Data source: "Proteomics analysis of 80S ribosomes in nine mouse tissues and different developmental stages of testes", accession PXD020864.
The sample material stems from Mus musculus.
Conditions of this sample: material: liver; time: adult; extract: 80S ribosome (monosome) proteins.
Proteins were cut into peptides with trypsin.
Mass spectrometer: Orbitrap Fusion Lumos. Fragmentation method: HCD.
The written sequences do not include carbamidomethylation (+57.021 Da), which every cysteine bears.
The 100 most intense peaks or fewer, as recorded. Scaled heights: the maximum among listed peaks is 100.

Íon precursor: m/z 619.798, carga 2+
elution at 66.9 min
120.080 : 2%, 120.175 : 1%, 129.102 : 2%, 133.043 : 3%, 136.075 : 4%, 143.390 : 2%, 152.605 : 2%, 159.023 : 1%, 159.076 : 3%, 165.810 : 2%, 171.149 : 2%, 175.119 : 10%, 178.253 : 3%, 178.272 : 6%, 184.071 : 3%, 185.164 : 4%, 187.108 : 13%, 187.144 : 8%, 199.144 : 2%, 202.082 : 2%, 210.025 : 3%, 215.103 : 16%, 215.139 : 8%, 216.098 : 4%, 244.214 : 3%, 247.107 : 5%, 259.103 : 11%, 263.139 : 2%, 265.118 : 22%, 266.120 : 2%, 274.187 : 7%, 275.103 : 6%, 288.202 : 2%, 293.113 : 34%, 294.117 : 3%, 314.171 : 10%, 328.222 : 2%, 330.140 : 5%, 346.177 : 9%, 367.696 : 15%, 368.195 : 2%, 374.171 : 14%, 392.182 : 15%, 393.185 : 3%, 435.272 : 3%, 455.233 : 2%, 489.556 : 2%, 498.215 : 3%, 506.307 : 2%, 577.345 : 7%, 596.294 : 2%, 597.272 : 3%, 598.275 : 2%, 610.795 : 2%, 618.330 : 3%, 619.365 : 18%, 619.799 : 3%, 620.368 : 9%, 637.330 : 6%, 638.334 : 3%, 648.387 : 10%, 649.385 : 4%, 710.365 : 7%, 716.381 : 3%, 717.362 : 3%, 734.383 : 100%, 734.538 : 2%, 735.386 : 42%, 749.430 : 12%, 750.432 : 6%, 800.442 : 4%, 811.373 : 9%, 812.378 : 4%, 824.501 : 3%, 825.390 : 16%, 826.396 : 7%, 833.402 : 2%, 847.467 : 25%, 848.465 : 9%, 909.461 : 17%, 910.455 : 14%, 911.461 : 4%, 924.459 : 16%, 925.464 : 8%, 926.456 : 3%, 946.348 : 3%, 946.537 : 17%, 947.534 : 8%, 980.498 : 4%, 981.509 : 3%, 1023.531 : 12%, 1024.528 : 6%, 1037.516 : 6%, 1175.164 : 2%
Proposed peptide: (+43.01)-SAGACTAAAFLR (85%)
Formula: C51H83N17O17S | Theoretical neutral mass: 1237.5874 Da | Intensity explained: 16% | Backbone bonds with an ion: 10 of 11 | Source protein: Cytosol aminopeptidase (Lap3, Q9CPY7)
Peak annotations:
F immonium	120.080
C(cam) immonium	133.043
y_1	175.119
b_2-18	184.071
b_2	202.082
b_3	259.103
y_2	288.202
b_4	330.140
y_3	435.272
y_8^2+	455.233
y_4	506.307
y_5	577.345
precursor-18^2+	610.795
precursor^2+	619.799
y_6	648.387
y_6 isotope	649.385
y_7	749.430
y_7 isotope	750.432
y_8	909.461
y_9	980.498
y_9 isotope	981.509
y_10	1037.516